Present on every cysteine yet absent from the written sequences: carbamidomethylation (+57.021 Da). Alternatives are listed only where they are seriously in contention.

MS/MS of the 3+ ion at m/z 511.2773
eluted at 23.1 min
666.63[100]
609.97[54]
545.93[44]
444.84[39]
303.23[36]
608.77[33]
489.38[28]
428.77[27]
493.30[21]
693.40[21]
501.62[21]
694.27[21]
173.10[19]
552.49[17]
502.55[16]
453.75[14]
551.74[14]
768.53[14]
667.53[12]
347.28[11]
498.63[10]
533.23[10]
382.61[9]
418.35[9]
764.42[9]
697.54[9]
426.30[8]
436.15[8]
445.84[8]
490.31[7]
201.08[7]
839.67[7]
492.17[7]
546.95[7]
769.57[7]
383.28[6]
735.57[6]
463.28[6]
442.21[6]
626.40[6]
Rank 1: SILKIAAAACDDKR, 99%
Modified residues: only the fixed ones; Molecular formula: C64H114N20O21S; Precursor error: -5.7 ppm; Explained intensity: 63%; Bonds covered: 10 of 13; Source protein: Ribosomal silencing factor RsfS (rsfS, P54457); Position in protein: 5-18; Stretches of unproven order: S1-I2, K13-R14
Explained peaks: 666.63 is y12++; 609.97 is y11++; 545.93 is y10++; 444.84 is y12+++ or y8-H2O++; 303.23 is y2; 489.38 is y9++; 693.40 is y5; 173.10 is a2; 453.75 is y8++; 768.53 is b8; 347.28 is y5++; 533.23 is y4; 418.35 is y3 or y7++; 764.42 is y6; 697.54 is b7; 201.08 is b2; 839.67 is b9; 769.57 is b8 M+1; 442.21 is b4; 626.40 is b6

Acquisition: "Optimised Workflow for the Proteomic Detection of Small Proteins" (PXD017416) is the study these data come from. The material is from Bacillus subtilis subsp. subtilis str. 168. Experimental condition: strain: 168 trp+; material: cells (intracellular proteins); extract: Arg-C digest; method: LTQ Orbitrap Elite, CID. Note that fragmentation was by CID. MS2 resolution: low (0.5 m/z tolerance).